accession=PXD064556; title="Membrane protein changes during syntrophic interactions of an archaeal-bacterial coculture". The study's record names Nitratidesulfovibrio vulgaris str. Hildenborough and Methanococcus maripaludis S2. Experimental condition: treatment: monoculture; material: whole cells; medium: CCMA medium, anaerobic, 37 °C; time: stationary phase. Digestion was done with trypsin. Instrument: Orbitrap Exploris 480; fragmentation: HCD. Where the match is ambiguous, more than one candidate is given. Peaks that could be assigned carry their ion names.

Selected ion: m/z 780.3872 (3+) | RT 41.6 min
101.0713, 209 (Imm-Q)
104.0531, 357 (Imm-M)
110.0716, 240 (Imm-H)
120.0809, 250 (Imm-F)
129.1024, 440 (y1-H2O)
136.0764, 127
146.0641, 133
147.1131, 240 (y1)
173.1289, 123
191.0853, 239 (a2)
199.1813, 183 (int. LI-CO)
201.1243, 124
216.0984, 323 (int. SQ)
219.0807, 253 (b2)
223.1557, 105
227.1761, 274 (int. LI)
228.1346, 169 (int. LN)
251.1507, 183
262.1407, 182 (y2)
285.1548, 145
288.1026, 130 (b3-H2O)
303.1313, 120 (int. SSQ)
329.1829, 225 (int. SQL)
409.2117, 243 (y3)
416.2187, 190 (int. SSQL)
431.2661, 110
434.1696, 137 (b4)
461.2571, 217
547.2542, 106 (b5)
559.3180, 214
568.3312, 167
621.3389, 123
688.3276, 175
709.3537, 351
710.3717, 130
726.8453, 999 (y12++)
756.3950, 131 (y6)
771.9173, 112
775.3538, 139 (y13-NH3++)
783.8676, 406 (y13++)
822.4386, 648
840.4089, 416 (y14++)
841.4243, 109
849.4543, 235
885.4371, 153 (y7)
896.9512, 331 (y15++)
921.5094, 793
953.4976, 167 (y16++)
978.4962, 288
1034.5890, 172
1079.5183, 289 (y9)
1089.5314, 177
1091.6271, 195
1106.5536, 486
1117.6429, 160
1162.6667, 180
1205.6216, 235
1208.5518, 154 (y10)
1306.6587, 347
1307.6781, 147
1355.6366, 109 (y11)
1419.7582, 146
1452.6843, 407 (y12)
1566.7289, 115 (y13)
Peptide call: MSSQLILNPFEGHESFIFDK (0.99)
Theoretical neutral mass: 2338.1304 Da; Mass error: +4.0 ppm; Explained intensity: 55%; Bond coverage: 14 of 19; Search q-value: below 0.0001; Organism: Methanococcus maripaludis; Stretches of unproven order: M1-S2, S3-Q4, G12-H13, S15-I17
Probably mixed in: HLIETDLVLTVQEDITNMKK (3+, m/z 780.76): 251.15 is b2 | 621.34 is y5 | 709.35 is b6 | 822.44 is b7 | 849.45 is y7 | 921.51 is b8 | 978.50 is y8 | 1034.59 is b9 | 1106.55 is y9 | 1205.62 is y10 | 1419.76 is y12